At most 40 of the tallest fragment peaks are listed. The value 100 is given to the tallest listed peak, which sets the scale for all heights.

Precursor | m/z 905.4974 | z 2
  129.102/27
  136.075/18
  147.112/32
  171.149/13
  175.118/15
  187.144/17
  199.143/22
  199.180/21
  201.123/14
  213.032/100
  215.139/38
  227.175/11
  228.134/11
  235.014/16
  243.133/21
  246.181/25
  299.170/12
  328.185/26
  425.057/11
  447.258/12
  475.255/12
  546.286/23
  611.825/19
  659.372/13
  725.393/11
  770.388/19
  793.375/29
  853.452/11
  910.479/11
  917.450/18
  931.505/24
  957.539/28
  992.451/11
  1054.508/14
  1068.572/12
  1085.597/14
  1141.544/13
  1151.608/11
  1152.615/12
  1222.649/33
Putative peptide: VVEFIHQGIQIGQDVK - 0.99
PTMs: none
Formula: C82H132N22O24
Error: +1.0 ppm
Explained intensity: 47%
Cleavages seen: 11 of 15
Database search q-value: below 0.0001
Order taken from the database: I9-Q10, G12-D14
Fragment annotation: 1222.649 y11, 147.112 y1, 957.539 y9, 129.102 y1-H2O, 328.185 b3, 246.181 y2, 546.286 y5, 199.143 b2, 611.825 y11 2+, 1085.597 y10, 171.149 a2, 659.372 y6, 447.258 a4, 475.255 b4, 1068.572 y10-NH3, 299.170 internal QGI, 1152.615 b10 13C, 853.452 b7, 725.393 b6, 910.479 b8, 1151.608 b10

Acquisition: The sample was taken from Danio rerio. The sample: material: whole brain homogenate. For digestion, trypsin was used. What were the spectra measured on? Q Exactive.